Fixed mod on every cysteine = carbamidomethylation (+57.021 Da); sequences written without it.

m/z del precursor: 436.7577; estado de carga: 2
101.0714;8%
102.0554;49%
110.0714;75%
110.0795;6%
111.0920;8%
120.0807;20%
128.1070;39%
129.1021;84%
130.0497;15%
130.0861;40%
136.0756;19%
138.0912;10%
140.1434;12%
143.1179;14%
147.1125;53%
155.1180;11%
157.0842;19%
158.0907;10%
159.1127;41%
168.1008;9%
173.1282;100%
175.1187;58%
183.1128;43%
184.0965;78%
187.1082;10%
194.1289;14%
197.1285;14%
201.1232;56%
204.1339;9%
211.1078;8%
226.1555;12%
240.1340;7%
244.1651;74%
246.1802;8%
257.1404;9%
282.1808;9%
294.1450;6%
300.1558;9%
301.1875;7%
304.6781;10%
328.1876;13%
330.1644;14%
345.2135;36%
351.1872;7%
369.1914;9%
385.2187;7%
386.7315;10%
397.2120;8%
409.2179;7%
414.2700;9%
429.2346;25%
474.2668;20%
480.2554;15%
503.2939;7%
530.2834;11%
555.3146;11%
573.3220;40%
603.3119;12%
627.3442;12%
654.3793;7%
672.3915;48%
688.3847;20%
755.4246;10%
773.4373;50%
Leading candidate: VTVK[Succinyl]TPK (0.99)
Modifications: succinylation on K4 | Molecular formula: C39H69N9O13 | Calculated monoisotopic mass: 871.5015 Da | Precursor error: -0.7 ppm | Intensity explained: 48% | Backbone bonds with an ion: 6 of 6 | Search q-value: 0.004 | Observed mass: 871.501 Da
Assignments: 173.1282 is a2; 129.1021 is y1-H2O; 244.1651 is y2; 201.1232 is b2; 147.1125 is y1; 773.4373 is y6; 672.3915 is y5; 183.1128 is b2-H2O; 130.0861 is y1-NH3; 573.3220 is y4; 345.2135 is y3; 429.2346 is int(TVK[Succinyl]); 328.1876 is y3-NH3; 226.1555 is y2-H2O; 530.2834 is int(TVK[Succinyl]T); 555.3146 is y4-H2O; 755.4246 is y6-H2O; 282.1808 is b3-H2O; 654.3793 is y5-H2O

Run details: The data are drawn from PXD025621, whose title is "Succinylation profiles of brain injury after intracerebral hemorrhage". Sampled organism(s): Mus musculus. The study asks how lysine succinylation of brain proteins changes after intracerebral hemorrhage in mice. Hemorrhage was induced by collagenase injection into the left striatum, with saline-injected sham controls. Brain tissue was taken 3 days later for label-free quantitative succinylproteomics, with three biological replicates per group. Conditions of this sample: strain: C57BL/6; material: brain tissue; treatment: sham (saline injection); time: 3 days after surgery; extract: succinyllysine-enriched peptides. Peptides were generated by digestion with trypsin. MS2 spectra: HCD, acquired on Q Exactive HF.